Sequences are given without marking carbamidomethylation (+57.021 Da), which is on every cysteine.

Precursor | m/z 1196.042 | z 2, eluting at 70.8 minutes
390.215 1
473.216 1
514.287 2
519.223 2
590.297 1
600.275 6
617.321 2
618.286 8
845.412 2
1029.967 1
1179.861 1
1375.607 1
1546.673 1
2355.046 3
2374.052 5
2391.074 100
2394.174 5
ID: SSGTWVNLGNYDTYTDDLQNK
Probability correct: 90%
Modified residues: none; Molecular formula: C103H151N27O39; Share of listed intensity explained: 87%; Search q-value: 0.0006; Peptide ends: one end was not made by the enzyme
Peak assignments:
390.215 1 unknown
473.216 1 unknown
514.287 2 unknown
519.223 2 b5+
590.297 1 unknown
600.275 6 b6-H2O+
617.321 2 y5+
618.286 8 b6+
845.412 2 b8+
1029.967 1 y17++
1179.861 1 unknown
1375.607 1 y11+
1546.673 1 y13+
2355.046 3 unknown
2374.052 5 unknown
2391.074 100 p+
2394.174 5 unknown

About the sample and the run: In terms of species, the sample is from Flavobacterium johnsoniae. Experimental condition: medium: CYE medium. Protein digestion was performed with trypsin. The mass spectrometer was timsTOF Pro.